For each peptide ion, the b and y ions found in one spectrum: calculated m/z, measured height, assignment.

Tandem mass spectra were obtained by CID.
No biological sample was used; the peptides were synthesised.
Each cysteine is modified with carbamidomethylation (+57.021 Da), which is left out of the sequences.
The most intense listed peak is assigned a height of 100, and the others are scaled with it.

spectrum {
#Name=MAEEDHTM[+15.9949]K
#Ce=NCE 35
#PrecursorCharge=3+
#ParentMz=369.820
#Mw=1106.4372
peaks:
	814.304;1% "b7"
	776.324;1% "y6"
	713.256;1% "b6"
	647.282;1% "y5"
	576.197;1% "b5"
	532.255;1% "y4"
	488.706;100% "y8^2"
	481.173;15% "b8^2"
	461.170;1% "b4"
	453.187;40% "y7^2"
	407.655;1% "b7^2"
	395.196;2% "y3"
	388.666;3% "y6^2"
	357.132;4% "b6^2"
	332.127;3% "b3"
	324.145;12% "y5^2"
	294.148;1% "y2"
	266.631;4% "y4^2"
	203.085;6% "b2"
	198.102;1% "y3^2"
	147.113;1% "y1"
}

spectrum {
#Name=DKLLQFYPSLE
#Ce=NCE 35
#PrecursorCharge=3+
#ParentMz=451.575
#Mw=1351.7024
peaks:
	1092.572;1% "b9"
	996.504;1% "y8"
	883.420;1% "y7"
	755.361;8% "y6"
	745.424;1% "b6"
	608.293;1% "y5"
	603.332;100% "b10^2"
	598.356;1% "b5"
	546.790;32% "b9^2"
	503.274;1% "b8^2"
	470.297;1% "b4"
	454.747;1% "b7^2"
	445.229;2% "y4"
	373.216;1% "b6^2"
	357.213;1% "b3"
	348.177;1% "y3"
	261.145;5% "y2"
	244.129;1% "b2"
	179.110;1% "b3^2"
	148.060;14% "y1"
}

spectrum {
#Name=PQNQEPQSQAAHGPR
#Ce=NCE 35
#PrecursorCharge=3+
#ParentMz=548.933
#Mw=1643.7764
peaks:
	1179.539;4% "b11"
	1177.571;1% "y11"
	1108.502;1% "b10"
	1048.528;10% "y10"
	1037.465;1% "b9"
	951.476;2% "y9"
	909.406;2% "b8"
	823.417;30% "y8"
	822.374;10% "b7"
	774.369;15% "y14^2"
	736.385;11% "y7"
	710.340;100% "y13^2"
	694.315;3% "b6"
	687.313;5% "b13^2"
	658.803;20% "b12^2"
	653.318;11% "y12^2"
	608.326;28% "y6"
	597.263;53% "b5"
	589.289;17% "y11^2"
	537.289;90% "y5"
	524.768;63% "y10^2"
	476.241;2% "y9^2"
	468.220;12% "b4"
	466.252;30% "y4"
	412.212;16% "y8^2"
	368.696;4% "y7^2"
	340.162;7% "b3"
	329.193;28% "y3"
	304.667;4% "y6^2"
	272.172;5% "y2"
	269.148;4% "y5^2"
	233.630;7% "y4^2"
	226.119;32% "b2"
	175.119;2% "y1"
	165.100;1% "y3^2"
}

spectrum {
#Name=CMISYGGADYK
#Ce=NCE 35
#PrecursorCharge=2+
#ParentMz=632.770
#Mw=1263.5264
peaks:
	1118.428;3% "b10"
	1104.503;1% "y10"
	973.463;71% "y9"
	955.365;13% "b9"
	860.378;100% "y8"
	840.338;2% "b8"
	773.346;30% "y7"
	769.301;1% "b7"
	712.279;2% "b6"
	655.258;5% "b5"
	610.283;43% "y6"
	553.262;8% "y5"
	552.755;2% "y10^2"
	496.240;2% "y4"
	492.194;8% "b4"
	487.235;3% "y9^2"
	430.693;1% "y8^2"
	425.203;4% "y3"
	405.162;40% "b3"
	387.177;2% "y7^2"
	310.176;12% "y2"
	292.078;30% "b2"
	277.134;1% "y5^2"
}

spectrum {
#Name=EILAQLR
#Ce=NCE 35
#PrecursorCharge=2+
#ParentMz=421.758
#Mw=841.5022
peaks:
	713.467;2% "y6"
	668.398;3% "b6"
	600.383;45% "y5"
	555.314;1% "b5"
	487.299;74% "y4"
	427.255;1% "b4"
	416.262;77% "y3"
	357.237;4% "y6^2"
	356.218;6% "b3"
	300.695;64% "y5^2"
	288.203;100% "y2"
	244.153;2% "y4^2"
	243.134;17% "b2"
	175.119;13% "y1"
}

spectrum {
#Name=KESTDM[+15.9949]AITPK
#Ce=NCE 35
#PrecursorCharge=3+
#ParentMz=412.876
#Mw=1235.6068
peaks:
	993.456;1% "b9"
	892.444;1% "y8"
	892.408;1% "b8"
	791.397;1% "y7"
	779.324;9% "b7"
	708.287;8% "b6"
	676.370;4% "y6"
	561.251;31% "b5"
	554.763;1% "y10^2"
	545.758;1% "b10^2"
	529.334;41% "y5"
	497.232;6% "b9^2"
	490.242;3% "y9^2"
	458.297;43% "y4"
	446.726;17% "y8^2"
	446.708;17% "b8^2"
	396.202;5% "y7^2"
	390.166;24% "b7^2"
	354.647;52% "b6^2"
	345.213;100% "y3"
	345.177;100% "b3"
	338.689;44% "y6^2"
	281.129;3% "b5^2"
	265.171;4% "y5^2"
	258.145;2% "b2"
	244.166;9% "y2"
	229.652;6% "y4^2"
	223.616;1% "b4^2"
	173.110;1% "y3^2"
	173.092;1% "b3^2"
	147.113;1% "y1"
	122.586;1% "y2^2"
}

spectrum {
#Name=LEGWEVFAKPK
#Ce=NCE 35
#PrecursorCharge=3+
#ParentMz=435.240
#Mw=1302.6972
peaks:
	1061.578;1% "y9"
	1060.546;1% "b9"
	1004.556;1% "y8"
	932.451;1% "b8"
	861.414;1% "b7"
	818.477;1% "y7"
	714.346;2% "b6"
	689.434;1% "y6"
	615.277;4% "b5"
	595.814;11% "y10^2"
	590.366;8% "y5"
	579.303;1% "b10^2"
	531.293;100% "y9^2"
	530.777;1% "b9^2"
	502.782;2% "y8^2"
	486.235;1% "b4"
	443.298;3% "y4"
	409.742;1% "y7^2"
	372.261;1% "y3"
	345.221;3% "y6^2"
	300.155;1% "b3"
	295.687;5% "y5^2"
	244.166;4% "y2"
	243.134;11% "b2"
	222.152;1% "y4^2"
	147.113;1% "y1"
}

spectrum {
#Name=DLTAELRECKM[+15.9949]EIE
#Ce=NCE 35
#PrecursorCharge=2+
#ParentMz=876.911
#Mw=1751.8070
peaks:
	1524.703;1% "y12"
	1492.677;1% "b12"
	1423.656;2% "y11"
	1363.634;3% "b11"
	1352.618;4% "y10"
	1223.576;9% "y9"
	1216.599;41% "b10"
	1110.492;11% "y8"
	1088.504;38% "b9"
	954.391;4% "y7"
	928.473;28% "b8"
	825.348;23% "y6"
	819.397;53% "y13^2"
	803.384;100% "b13^2"
	799.431;28% "b7"
	762.855;20% "y12^2"
	746.842;65% "b12^2"
	712.331;14% "y11^2"
	682.321;11% "b11^2"
	676.813;3% "y10^2"
	665.317;11% "y5"
	643.330;10% "b6"
	612.292;7% "y9^2"
	608.803;4% "b10^2"
	537.222;6% "y4"
	530.246;8% "b5"
	401.203;2% "b4"
	400.219;2% "b7^2"
	390.187;11% "y3"
	330.166;4% "b3"
	261.145;2% "y2"
}

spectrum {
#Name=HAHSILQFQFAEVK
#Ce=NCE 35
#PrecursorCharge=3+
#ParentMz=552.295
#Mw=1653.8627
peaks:
	1309.715;1% "y11"
	1280.653;1% "b11"
	1222.683;1% "y10"
	1209.616;1% "b10"
	1109.599;4% "y9"
	1062.548;1% "b9"
	996.515;19% "y8"
	934.489;6% "b8"
	868.456;60% "y7"
	787.421;20% "b7"
	759.409;3% "y13^2"
	754.886;29% "b13^2"
	721.388;48% "y6"
	705.352;49% "b12^2"
	659.362;26% "b6"
	655.361;3% "y11^2"
	640.830;31% "b11^2"
	611.845;2% "y10^2"
	605.312;27% "b10^2"
	593.329;45% "y5"
	555.303;1% "y9^2"
	546.278;29% "b5"
	531.778;36% "b9^2"
	498.761;8% "y8^2"
	467.748;43% "b8^2"
	446.261;19% "y4"
	434.732;23% "y7^2"
	433.194;5% "b4"
	394.214;100% "b7^2"
	375.224;11% "y3"
	361.198;4% "y6^2"
	346.162;2% "b3"
	330.185;34% "b6^2"
	297.168;2% "y5^2"
	273.643;12% "b5^2"
	246.181;13% "y2"
	217.101;3% "b4^2"
	209.103;4% "b2"
	188.116;1% "y3^2"
}

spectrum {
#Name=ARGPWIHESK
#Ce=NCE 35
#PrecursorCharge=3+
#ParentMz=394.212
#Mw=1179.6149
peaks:
	818.442;1% "b7"
	799.410;1% "y6"
	681.383;20% "b6"
	613.330;11% "y5"
	568.299;38% "b5"
	555.296;4% "y9^2"
	517.762;23% "b9^2"
	500.246;50% "y4"
	477.246;14% "y8^2"
	474.246;73% "b8^2"
	448.735;2% "y7^2"
	409.725;24% "b7^2"
	400.208;6% "y6^2"
	382.220;53% "b4"
	363.187;15% "y3"
	341.195;100% "b6^2"
	285.167;19% "b3"
	284.653;19% "b5^2"
	250.627;30% "y4^2"
	234.145;32% "y2"
	228.146;4% "b2"
	182.097;1% "y3^2"
	147.113;7% "y1"
	143.087;1% "b3^2"
}

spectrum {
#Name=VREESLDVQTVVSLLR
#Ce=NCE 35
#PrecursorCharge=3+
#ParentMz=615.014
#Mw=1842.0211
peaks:
	1458.816;1% "y13"
	1329.774;1% "y12"
	1256.648;1% "b11"
	1157.580;1% "b10"
	1129.658;1% "y10"
	1056.532;6% "b9"
	1014.631;1% "y9"
	928.473;10% "b8"
	915.562;4% "y8"
	872.484;5% "y15^2"
	834.962;12% "b15^2"
	829.405;12% "b7"
	787.504;20% "y7"
	778.420;12% "b14^2"
	721.878;19% "b13^2"
	714.378;10% "b6"
	686.456;17% "y6"
	678.362;25% "b12^2"
	665.390;6% "y12^2"
	628.828;24% "b11^2"
	621.874;1% "y11^2"
	601.294;5% "b5"
	587.388;100% "y5"
	579.293;33% "b10^2"
	565.332;6% "y10^2"
	528.770;20% "b9^2"
	514.262;6% "b4"
	507.819;3% "y9^2"
	488.319;25% "y4"
	464.740;17% "b8^2"
	458.285;5% "y8^2"
	415.206;7% "b7^2"
	401.287;15% "y3"
	394.255;6% "y7^2"
	385.219;1% "b3"
	357.693;1% "b6^2"
	343.732;2% "y6^2"
	301.151;1% "b5^2"
	294.197;1% "y5^2"
	288.203;8% "y2"
	256.177;1% "b2"
	201.147;1% "y3^2"
	175.119;1% "y1"
}